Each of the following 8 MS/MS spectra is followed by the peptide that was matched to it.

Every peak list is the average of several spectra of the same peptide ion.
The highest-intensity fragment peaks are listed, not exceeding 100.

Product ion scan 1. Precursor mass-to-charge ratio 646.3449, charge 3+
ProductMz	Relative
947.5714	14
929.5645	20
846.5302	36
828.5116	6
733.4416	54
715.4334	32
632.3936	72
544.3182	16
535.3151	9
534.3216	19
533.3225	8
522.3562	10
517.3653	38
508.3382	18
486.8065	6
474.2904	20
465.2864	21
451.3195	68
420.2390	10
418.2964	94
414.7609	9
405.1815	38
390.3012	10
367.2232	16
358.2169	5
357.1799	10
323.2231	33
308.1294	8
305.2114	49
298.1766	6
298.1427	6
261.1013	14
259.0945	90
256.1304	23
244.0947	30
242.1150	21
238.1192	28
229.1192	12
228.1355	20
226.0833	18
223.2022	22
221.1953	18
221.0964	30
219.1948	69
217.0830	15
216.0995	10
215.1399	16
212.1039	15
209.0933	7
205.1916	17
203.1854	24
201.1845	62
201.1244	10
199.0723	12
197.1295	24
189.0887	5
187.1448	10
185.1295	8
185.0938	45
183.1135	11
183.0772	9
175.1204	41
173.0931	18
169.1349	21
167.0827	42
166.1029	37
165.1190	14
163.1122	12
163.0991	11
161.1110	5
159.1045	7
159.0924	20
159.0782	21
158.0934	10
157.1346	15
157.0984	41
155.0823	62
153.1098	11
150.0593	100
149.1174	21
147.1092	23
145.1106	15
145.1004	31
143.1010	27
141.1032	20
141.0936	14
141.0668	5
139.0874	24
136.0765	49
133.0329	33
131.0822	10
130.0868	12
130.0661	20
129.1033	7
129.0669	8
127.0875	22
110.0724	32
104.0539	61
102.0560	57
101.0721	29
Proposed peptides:
1. [+304.2054]-IVDTLTASALNEPSAM (confident, 99%)
Modifications: an iTRAQ 8-plex tag on the N-terminus
Elemental formula: C76[13C]7H141N20[15N]O29S
Intensity explained: 32%
Order taken from the database: A7-E12
Fragment ions: imm(E) at 102.0560, imm(M) at 104.0539, y1 at 150.0593, y2 at 221.0964, internal PSA-H2O at 238.1192, internal PSA at 256.1304, cleaved tag at 305.2114, y3 at 308.1294, internal LNE at 357.1799, a1 at 390.3012, y4 at 405.1815, b1 at 418.2964, b2 at 517.3653, b3 at 632.3936, b4-H2O at 715.4334, b4 at 733.4416, b5-H2O at 828.5116, b5 at 846.5302, b6-H2O at 929.5645, b6 at 947.5714

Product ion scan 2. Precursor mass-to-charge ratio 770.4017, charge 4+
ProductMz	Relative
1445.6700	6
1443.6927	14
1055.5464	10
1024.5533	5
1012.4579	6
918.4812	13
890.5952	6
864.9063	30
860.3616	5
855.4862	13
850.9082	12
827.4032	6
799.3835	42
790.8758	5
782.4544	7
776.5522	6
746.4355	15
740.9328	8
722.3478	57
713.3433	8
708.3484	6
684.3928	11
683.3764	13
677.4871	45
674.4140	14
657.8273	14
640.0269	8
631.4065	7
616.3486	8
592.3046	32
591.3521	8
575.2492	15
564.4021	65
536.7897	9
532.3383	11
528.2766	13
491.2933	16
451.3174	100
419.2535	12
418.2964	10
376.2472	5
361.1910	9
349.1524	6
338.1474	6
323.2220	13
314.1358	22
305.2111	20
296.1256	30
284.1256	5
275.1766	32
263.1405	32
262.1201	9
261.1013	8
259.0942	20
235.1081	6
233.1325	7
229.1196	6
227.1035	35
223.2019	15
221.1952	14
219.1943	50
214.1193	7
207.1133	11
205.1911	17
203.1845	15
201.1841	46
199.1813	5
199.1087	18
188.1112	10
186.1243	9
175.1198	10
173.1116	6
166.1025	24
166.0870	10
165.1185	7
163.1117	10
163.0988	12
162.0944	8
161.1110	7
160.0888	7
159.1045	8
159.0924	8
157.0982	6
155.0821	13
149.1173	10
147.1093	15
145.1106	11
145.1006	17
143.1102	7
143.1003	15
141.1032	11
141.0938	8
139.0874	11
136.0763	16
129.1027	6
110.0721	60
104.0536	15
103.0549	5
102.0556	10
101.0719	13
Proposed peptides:
1. [+304.2054]-NIVDGN[+0.9840]HQMEPGMPESFNVLLK[+304.2054] (confident, 99%)
Modifications: an iTRAQ 8-plex tag on the N-terminus, deamidation on N6 and an iTRAQ 8-plex tag on K22
Elemental formula: C121[13C]14H216N34[15N]2O41S2
Intensity explained: 47%
Order taken from the database: G5-N6, P11-G12, P14-F17
Fragment ions: imm(Q) at 101.0719, imm(E) at 102.0556, imm(M) at 104.0536, imm(H) at 110.0721, internal EPG at 284.1256, internal PES-H2O at 296.1256, cleaved tag at 305.2111, internal PES at 314.1358, internal SFN at 349.1524, internal FNV at 361.1910, b1 at 419.2535, y1 at 451.3174, b7²⁺ at 528.2766, b2 at 532.3383, y2 at 564.4021, internal PESFN at 575.2492, b8²⁺ at 592.3046, b3 at 631.4065, b9²⁺ at 657.8273, y3 at 677.4871, b10-H2O²⁺ at 713.3433, b10²⁺ at 722.3478, b4 at 746.4355, y4 at 776.5522, b12-NH3²⁺ at 790.8758, b12²⁺ at 799.3835, b13²⁺ at 864.9063, y5 at 890.5952, b6 at 918.4812, b16-H2O²⁺ at 1012.4579, b7 at 1055.5464, b10 at 1443.6927

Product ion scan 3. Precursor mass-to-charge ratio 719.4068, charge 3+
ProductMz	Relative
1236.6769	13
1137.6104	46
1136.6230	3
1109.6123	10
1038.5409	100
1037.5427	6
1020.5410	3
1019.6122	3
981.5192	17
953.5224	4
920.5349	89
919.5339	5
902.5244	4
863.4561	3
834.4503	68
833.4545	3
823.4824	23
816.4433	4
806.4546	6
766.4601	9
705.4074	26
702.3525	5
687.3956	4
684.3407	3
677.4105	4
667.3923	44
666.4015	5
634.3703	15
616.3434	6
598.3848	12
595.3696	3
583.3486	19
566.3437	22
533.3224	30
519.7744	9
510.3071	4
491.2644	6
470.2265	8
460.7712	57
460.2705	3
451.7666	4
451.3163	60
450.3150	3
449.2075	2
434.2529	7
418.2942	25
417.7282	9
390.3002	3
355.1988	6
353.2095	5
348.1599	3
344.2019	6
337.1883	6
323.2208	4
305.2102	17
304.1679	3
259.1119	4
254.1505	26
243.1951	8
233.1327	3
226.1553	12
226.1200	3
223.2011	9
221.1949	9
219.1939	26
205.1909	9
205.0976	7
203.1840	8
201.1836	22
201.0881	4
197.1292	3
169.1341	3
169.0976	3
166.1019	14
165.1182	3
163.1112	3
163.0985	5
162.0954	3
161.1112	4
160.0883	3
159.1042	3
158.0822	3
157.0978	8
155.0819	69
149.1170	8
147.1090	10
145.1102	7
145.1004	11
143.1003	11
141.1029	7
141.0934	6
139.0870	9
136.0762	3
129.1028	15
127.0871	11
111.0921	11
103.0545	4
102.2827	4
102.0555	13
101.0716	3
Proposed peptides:
1. [+304.2054]-LDTAEFGVVPGVTDK[+304.2054] (confident, 99%)
Modifications: an iTRAQ 8-plex tag on the N-terminus and an iTRAQ 8-plex tag on K15
Elemental formula: C83[13C]14H158N22[15N]2O30
Intensity explained: 70%
Order taken from the database: none
Fragment ions: imm(E) at 102.0555, internal PG-CO at 127.0871, internal GV-CO at 129.1028, internal PG at 155.0819, internal GV at 157.0978, internal VP-CO at 169.1341, internal VP at 197.1292, internal AE at 201.0881, internal FG at 205.0976, internal VPG at 254.1505, internal FGV at 304.1679, cleaved tag at 305.2102, internal AEF at 348.1599, internal PGVT at 355.1988, a1 at 390.3002, b1 at 418.2942, internal TAEF at 449.2075, y1 at 451.3163, y6-H2O²⁺ at 451.7666, y6²⁺ at 460.7712, internal PGVTD at 470.2265, y7²⁺ at 510.3071, b2 at 533.3224, y2 at 566.3437, b3 at 634.3703, y3 at 667.3923, a4 at 677.4105, b4-H2O at 687.3956, b4 at 705.4074, y4 at 766.4601, y5-NH3 at 806.4546, b5-H2O at 816.4433, y5 at 823.4824, b5 at 834.4503, y6-H2O at 902.5244, y6 at 920.5349, a6 at 953.5224, b6 at 981.5192, y7 at 1019.6122, b7 at 1038.5409, a8 at 1109.6123, b8 at 1137.6104, b9 at 1236.6769

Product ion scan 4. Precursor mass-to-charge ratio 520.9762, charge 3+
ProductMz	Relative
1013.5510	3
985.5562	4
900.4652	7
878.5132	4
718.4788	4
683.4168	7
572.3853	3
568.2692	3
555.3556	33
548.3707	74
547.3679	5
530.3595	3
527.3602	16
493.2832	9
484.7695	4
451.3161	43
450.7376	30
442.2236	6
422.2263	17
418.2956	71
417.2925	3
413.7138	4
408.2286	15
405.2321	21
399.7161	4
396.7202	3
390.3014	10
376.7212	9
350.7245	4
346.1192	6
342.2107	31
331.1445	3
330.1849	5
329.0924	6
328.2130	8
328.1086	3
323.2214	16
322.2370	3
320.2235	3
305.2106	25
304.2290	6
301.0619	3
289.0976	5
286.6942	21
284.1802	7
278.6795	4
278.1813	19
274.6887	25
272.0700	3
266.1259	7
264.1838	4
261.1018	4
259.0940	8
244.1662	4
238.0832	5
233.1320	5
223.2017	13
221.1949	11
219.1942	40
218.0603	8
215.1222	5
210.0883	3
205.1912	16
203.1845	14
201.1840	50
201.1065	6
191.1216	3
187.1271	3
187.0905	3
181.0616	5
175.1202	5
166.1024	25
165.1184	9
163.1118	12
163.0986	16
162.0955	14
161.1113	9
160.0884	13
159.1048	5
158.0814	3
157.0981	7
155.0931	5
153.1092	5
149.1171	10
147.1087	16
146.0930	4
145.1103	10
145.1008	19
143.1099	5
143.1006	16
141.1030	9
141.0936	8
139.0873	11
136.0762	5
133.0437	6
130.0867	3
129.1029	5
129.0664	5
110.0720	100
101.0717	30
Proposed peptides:
1. [+304.2054]-LHQC[+57.0215]GLPK[+304.2054] (confident, 99%)
Modifications: an iTRAQ 8-plex tag on the N-terminus, carbamidomethylation on C4 and an iTRAQ 8-plex tag on K8
Elemental formula: C55[13C]14H117N19[15N]2O17S
Intensity explained: 50%
Order taken from the database: none
Fragment ions: imm(Q) at 101.0717, imm(H) at 110.0720, imm(C(cam)) at 133.0437, internal C[+57.0215]G at 218.0603, internal QC[+57.0215]-CO at 261.1018, internal HQ at 266.1259, y2²⁺ at 274.6887, b2²⁺ at 278.1813, b2²⁺ M+1 at 278.6795, internal QC[+57.0215] at 289.0976, cleaved tag at 305.2106, internal C[+57.0215]GL at 331.1445, b3²⁺ at 342.2107, internal QC[+57.0215]G at 346.1192, a1 at 390.3014, b4-NH3²⁺ at 413.7138, b1 at 418.2956, b4²⁺ at 422.2263, b5-NH3²⁺ at 442.2236, b5²⁺ at 450.7376, y1 at 451.3161, a2 at 527.3602, y2-H2O at 530.3595, y2 at 548.3707, b2 at 555.3556, b3 at 683.4168, y4 at 718.4788, y5 at 878.5132, b5 at 900.4652, a6 at 985.5562, b6 at 1013.5510

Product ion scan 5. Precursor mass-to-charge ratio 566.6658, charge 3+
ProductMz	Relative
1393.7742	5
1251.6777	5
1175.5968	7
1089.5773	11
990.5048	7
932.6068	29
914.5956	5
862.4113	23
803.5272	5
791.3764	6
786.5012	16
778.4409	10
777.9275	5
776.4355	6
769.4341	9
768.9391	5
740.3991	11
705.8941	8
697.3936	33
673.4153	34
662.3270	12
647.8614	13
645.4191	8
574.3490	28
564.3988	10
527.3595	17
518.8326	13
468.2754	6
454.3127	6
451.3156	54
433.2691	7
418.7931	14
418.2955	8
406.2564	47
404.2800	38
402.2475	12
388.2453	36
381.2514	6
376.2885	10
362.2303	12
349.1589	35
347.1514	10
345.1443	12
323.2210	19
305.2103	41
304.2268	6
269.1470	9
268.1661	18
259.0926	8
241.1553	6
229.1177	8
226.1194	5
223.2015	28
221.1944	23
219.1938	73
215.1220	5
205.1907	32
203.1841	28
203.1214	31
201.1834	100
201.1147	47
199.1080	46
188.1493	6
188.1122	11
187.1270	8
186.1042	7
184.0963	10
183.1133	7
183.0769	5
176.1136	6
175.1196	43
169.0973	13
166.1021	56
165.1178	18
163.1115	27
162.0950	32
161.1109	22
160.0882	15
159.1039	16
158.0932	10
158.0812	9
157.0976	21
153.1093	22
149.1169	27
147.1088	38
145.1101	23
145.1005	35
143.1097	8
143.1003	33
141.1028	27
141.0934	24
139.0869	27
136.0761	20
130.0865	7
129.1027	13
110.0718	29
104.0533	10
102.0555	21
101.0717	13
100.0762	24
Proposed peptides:
1. [+304.2054]-VK[+304.2054]AEMENLR (fairly confident, 90%)
Modifications: an iTRAQ 8-plex tag on the N-terminus and an iTRAQ 8-plex tag on K2
Elemental formula: C59[13C]14H128N20[15N]2O21S
Intensity explained: 17%
Order taken from the database: M5-E6
Fragment ions: imm(E) at 102.0555, imm(M) at 104.0533, y1-NH3 at 158.0932, y1 at 175.1196, cleaved tag at 305.2103, a1 at 376.2885, y3 at 402.2475, b1 at 404.2800, b2²⁺ at 418.7931, b3²⁺ at 454.3127, b4²⁺ at 518.8326, y8²⁺ at 647.8614, y5 at 662.3270, b7-NH3²⁺ at 697.3936, b7²⁺ at 705.8941, y6 at 791.3764, y7 at 862.4113, b7-NH3 at 1393.7742

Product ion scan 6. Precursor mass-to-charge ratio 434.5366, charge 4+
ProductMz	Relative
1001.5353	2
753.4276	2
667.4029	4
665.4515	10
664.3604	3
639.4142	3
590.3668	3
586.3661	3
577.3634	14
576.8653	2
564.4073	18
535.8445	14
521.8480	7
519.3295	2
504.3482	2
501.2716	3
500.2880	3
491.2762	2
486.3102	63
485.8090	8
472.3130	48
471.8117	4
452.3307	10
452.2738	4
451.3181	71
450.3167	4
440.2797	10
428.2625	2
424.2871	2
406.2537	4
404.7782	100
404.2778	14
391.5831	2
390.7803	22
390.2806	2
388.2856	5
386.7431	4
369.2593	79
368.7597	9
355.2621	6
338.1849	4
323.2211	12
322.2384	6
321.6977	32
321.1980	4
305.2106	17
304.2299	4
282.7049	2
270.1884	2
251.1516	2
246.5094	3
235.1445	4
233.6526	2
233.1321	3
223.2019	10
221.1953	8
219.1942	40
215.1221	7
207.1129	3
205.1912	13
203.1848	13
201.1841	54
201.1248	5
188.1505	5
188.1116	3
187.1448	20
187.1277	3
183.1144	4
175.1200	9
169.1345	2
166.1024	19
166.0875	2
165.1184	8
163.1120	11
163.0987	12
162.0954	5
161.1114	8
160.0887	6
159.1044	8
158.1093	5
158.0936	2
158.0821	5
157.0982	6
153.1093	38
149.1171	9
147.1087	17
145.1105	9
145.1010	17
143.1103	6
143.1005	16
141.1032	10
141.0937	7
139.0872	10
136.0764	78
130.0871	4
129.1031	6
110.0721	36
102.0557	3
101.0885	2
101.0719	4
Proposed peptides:
1. [+304.2054]-K[+304.2054]AYVTLK[+304.2054] (confident, 99%)
Modifications: an iTRAQ 8-plex tag on the N-terminus, an iTRAQ 8-plex tag on K1 and an iTRAQ 8-plex tag on K7
Elemental formula: C60[13C]21H139N18[15N]3O19
Intensity explained: 38%
Order taken from the database: none
Fragment ions: imm(Y) at 136.0764, y2²⁺ at 282.7049, cleaved tag at 305.2106, b1²⁺ at 369.2593, b2²⁺ at 404.7782, y1 at 451.3181, b3²⁺ at 486.3102, b4²⁺ at 535.8445, y2 at 564.4073, b5-H2O²⁺ at 577.3634, b5²⁺ at 586.3661, y3 at 665.4515

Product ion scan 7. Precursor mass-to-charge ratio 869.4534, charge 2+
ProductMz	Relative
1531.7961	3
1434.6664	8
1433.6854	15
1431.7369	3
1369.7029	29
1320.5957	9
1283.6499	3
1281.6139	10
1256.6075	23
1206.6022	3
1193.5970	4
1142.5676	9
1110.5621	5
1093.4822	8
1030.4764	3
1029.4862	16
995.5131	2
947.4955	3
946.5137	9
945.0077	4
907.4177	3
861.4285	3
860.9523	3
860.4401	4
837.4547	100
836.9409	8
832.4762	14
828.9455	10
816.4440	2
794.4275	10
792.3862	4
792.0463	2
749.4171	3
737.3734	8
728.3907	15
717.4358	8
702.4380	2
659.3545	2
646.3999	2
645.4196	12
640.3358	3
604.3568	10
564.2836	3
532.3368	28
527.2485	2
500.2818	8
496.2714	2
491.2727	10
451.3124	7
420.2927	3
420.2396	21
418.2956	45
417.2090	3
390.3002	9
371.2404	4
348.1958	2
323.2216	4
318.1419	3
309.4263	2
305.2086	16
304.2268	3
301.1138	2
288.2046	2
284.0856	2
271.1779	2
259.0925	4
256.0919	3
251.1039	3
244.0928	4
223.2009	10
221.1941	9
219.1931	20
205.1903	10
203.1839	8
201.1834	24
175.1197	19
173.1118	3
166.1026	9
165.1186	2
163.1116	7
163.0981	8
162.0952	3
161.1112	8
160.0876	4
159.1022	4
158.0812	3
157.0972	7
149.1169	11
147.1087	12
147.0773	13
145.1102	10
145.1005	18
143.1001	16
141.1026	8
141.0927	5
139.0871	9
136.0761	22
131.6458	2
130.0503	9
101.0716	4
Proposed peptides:
1. [+304.2054]-LNIGEDVEEM[+15.9949]LR (confident, 99%)
Modifications: an iTRAQ 8-plex tag on the N-terminus and oxidation on M10
Elemental formula: C66[13C]7H124N19[15N]O26S
Intensity explained: 43%
Order taken from the database: V7-E8, E9-M10
Fragment ions: y1 at 175.1197, y2-NH3 at 271.1779, y2 at 288.2046, cleaved tag at 305.2086, y3-CH4SO at 371.2404, a1 at 390.3002, b1 at 418.2956, y4-CH4SO at 500.2818, b2 at 532.3368, y4 at 564.2836, b3 at 645.4196, b4 at 702.4380, y6-CH4SO at 728.3907, y6 at 792.3862, parent-CH4SO²⁺ at 837.4547, parent-H2O²⁺ at 860.4401, parent-NH3²⁺ at 860.9523, y7 at 907.4177, b6 at 946.5137, y9-CH4SO at 1029.4862, y9-CH4SO M+1 at 1030.4764, y9 at 1093.4822, y10-CH4SO at 1142.5676, y10 at 1206.6022, y11-CH4SO at 1256.6075, y11 at 1320.5957, b10-NH3 at 1433.6854, b10-NH3 M+1 at 1434.6664

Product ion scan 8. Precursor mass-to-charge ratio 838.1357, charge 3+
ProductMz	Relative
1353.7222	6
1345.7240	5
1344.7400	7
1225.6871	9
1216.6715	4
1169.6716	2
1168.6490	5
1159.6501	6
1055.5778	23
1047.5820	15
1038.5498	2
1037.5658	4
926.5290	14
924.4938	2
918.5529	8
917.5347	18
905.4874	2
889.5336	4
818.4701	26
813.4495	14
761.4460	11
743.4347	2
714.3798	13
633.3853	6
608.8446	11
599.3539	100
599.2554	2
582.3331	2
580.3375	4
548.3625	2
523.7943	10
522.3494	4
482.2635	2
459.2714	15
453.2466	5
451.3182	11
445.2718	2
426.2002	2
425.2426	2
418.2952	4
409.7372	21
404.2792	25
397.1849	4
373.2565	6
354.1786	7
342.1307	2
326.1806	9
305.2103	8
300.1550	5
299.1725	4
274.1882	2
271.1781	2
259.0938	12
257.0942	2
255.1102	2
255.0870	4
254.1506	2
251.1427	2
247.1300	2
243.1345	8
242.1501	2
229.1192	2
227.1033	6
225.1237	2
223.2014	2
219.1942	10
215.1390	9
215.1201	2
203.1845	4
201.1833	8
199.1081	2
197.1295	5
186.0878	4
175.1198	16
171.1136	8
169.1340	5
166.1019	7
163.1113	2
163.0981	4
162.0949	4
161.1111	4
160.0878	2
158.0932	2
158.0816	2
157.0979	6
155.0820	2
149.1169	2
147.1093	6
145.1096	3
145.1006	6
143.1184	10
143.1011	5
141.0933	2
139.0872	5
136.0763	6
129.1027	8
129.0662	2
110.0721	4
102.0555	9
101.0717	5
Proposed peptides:
1. [+304.2054]-VAASQGVELGAGIEIVDPEVVR (confident, 99%)
Modifications: an iTRAQ 8-plex tag on the N-terminus
Elemental formula: C103[13C]7H186N29[15N]O36
Intensity explained: 61%
Order taken from the database: A2-S4, E8-L9, P18-E19
Fragment ions: imm(Q) at 101.0717, imm(E) at 102.0555, internal GA at 129.0662, internal GV-CO at 129.1027, internal LG-CO at 143.1184, internal GV at 157.0979, y1-NH3 at 158.0932, internal LG at 171.1136, y1 at 175.1198, internal QG at 186.0878, internal PE-CO at 199.1081, internal PE at 227.1033, internal VE at 229.1192, internal LGA at 242.1501, y4-NH3²⁺ at 243.1345, y2 at 274.1882, internal LGAG at 299.1725, internal ELG at 300.1550, cleaved tag at 305.2103, internal DPE at 342.1307, y3 at 373.2565, b1 at 404.2792, internal IVDP at 425.2426, y5-NH3 at 582.3331, y5 at 599.3539, b4 at 633.3853, y6 at 714.3798, b5-H2O at 743.4347, b5 at 761.4460, y7 at 813.4495, b6 at 818.4701, a7 at 889.5336, b7 at 917.5347, b7 M+1 at 918.5529, y8 at 926.5290, y9-H2O at 1037.5658, y9-NH3 at 1038.5498, y9 at 1055.5778, b9 at 1159.6501, y10 at 1168.6490, y10 M+1 at 1169.6716, b10 at 1216.6715, y11 at 1225.6871, b12 at 1344.7400, b12 M+1 at 1345.7240, y13 at 1353.7222

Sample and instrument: The biological source of the sample is Escherichia coli. Dissociation method: HCD.